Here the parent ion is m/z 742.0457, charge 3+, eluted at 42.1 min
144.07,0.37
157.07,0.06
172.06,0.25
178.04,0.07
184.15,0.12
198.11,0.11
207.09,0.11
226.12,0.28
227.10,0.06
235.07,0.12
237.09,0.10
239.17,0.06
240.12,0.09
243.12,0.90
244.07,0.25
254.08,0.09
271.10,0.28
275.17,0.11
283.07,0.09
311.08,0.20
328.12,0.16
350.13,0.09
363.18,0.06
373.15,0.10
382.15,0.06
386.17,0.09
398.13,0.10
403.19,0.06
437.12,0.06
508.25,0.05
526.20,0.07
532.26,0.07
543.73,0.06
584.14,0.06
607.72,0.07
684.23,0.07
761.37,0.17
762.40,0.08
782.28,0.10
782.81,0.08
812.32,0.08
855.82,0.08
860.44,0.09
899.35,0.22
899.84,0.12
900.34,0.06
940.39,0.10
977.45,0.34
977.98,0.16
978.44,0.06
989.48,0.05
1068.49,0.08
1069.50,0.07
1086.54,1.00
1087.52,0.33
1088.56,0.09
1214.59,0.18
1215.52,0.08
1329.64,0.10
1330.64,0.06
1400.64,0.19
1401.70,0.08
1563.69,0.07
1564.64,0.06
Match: (cam)-NVGVSFYADKPEVTQEQKK
Probability correct: 85%
Mods: carbamidomethylation on the N-terminus
Calculated mass: 2223.1172 Da
Precursor mass error: -0.8 ppm
Share of listed intensity explained: 66%
Cleavages seen: 16 of 18
Observed mass: 2223.115 Da
Residues whose order the peaks leave open: T14-Q15
Peak labels:
275.17 y2
403.19 y3
532.26 y4
761.37 y6
860.44 y7
989.48 y8
1086.54 y9
543.73 y9^2
1214.59 y10
607.72 y10^2
1329.64 y11
1400.64 y12
1563.69 y13
782.28 y13^2
855.82 y14^2
899.35 y15^2
977.45 y17^2
172.06 b1
271.10 b2
328.12 b3
386.17 y3-NH3
1068.49 y9-H2O
254.08 b2-NH3
311.08 b3-NH3
144.07 a1
243.12 a2
762.40 y6 13C
1087.52 y9 13C
1215.52 y10 13C
1330.64 y11 13C
1401.70 y12 13C

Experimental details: For digestion, trypsin was used. Which fragmentation method? HCD. Expect fragment mass errors of up to 0.5 m/z.